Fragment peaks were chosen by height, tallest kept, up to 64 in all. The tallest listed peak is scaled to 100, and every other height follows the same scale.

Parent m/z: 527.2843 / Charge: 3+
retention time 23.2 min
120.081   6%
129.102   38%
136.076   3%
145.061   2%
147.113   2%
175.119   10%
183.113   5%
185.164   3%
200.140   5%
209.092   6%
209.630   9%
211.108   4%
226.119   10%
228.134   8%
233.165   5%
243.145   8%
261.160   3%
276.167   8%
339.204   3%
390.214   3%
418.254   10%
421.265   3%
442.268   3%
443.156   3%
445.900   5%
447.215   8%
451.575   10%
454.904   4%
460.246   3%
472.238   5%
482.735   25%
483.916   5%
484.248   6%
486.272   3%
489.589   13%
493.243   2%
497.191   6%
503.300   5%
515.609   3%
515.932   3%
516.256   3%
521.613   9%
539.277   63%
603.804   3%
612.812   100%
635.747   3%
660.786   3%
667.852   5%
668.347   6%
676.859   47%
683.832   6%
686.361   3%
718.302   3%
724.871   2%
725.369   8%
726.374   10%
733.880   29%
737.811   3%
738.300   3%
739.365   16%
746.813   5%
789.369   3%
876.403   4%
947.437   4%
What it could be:
  INKFLASCGIDSRR 99%
Modified residues: none; Chemical formula: C67H114N22O20S; Matched intensity: 70%; Bonds covered: 8 of 13; Taxon: Akkermansia muciniphila; Measured neutral mass: 1578.831 Da
Peak assignments: 120.081 -> imm F, 175.119 -> y1, 200.140 -> a2, 209.630 -> y3++, 211.108 -> b2-NH3, 228.134 -> b2, 233.165 -> internal FL-CO, 243.145 -> b4-H2O++, 261.160 -> internal FL, 339.204 -> b3-NH3, 390.214 -> internal NKF, 418.254 -> y3, 447.215 -> y8++, 451.575 -> y12+++, 482.735 -> y9++, 486.272 -> b4-NH3, 489.589 -> y13+++, 503.300 -> b4, 516.256 -> y4-NH3, 521.613 -> prec-NH3+++, 539.277 -> y10++, 603.804 -> y11-H2O++, 612.812 -> y11++, 667.852 -> y12-H2O++, 668.347 -> y12-NH3++, 676.859 -> y12++, 686.361 -> y6-NH3, 724.871 -> y13-H2O++, 725.369 -> y13-NH3++, 733.880 -> y13++, 789.369 -> y7-NH3, 876.403 -> y8-NH3, 947.437 -> y9-NH3

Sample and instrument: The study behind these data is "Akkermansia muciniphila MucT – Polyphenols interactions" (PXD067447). The sample comes from Akkermansia muciniphila ATCC BAA-835. Proteolysis was carried out with trypsin. Acquisition details: instrument Orbitrap Exploris 480, fragmentation HCD.